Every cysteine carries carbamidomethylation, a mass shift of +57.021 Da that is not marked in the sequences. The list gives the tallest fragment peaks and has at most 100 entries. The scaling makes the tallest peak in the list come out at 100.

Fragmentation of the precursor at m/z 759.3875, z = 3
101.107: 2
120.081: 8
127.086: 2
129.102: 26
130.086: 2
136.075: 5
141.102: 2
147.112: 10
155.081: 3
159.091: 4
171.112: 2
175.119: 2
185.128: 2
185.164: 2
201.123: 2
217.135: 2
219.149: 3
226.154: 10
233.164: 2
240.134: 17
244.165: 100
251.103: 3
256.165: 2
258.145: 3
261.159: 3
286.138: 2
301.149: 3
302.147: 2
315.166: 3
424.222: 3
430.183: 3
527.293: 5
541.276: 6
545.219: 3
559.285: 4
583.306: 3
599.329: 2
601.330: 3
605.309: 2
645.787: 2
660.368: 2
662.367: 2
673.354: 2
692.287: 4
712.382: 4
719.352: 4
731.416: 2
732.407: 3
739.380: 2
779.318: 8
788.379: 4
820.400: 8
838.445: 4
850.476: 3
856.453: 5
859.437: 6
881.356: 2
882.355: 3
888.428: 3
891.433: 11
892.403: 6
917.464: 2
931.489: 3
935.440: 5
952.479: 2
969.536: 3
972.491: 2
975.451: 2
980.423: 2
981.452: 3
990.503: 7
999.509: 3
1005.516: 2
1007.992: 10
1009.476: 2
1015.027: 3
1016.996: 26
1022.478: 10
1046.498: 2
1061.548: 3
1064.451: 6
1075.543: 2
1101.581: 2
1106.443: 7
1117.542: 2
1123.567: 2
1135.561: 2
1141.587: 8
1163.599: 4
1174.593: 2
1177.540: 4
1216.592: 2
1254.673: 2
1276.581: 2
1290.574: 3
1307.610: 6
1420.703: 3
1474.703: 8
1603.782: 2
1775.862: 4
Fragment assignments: {"y1 +K": 147.112, "y2 +P": 244.165, "y6": 673.354, "y7 +D": 788.379, "y8 +F": 935.440, "y9 +S": 1022.478, "y10 +I": 1135.561, "y12 +GD": 1307.610, "y13 +L": 1420.703, "y16++ +PTV": 859.437, "b2 +EK": 258.145, "b3 +G": 315.166, "b5 +PF": 559.285, "b8 +PTV": 856.453, "b9 +L": 969.536, "b11 +GD": 1141.587, "b12 +I": 1254.673, "b19++": 1016.996, "y1-H2O": 129.102, "y1-NH3": 130.086, "y2-H2O": 226.154, "y10-H2O": 1117.542, "y12-NH3": 1290.574, "y18-H2O++": 972.491, "b2-H2O": 240.134, "b5-H2O": 541.276, "b7-H2O": 739.380, "b8-H2O": 838.445, "b11-H2O": 1123.567, "b19-H2O++": 1007.992, "internal GP-CO": 127.086, "internal GP": 155.081, "internal LG": 171.112, "internal TV": 201.123, "internal LGD": 286.138, "internal KGD": 301.149, "internal GPF": 302.147, "internal PTVLGD": 583.306, "immonium K": 101.107, "immonium F": 120.081}
Rank 1: EKGPFPTVLGDISFDEKGDPK
Certainty: 99%
Formula: C103H158N24O34; Precursor error: +1.5 ppm

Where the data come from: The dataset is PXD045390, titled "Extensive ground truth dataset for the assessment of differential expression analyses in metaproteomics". The protease here was trypsin. Note that the data were acquired on Orbitrap Exploris 480 with HCD fragmentation.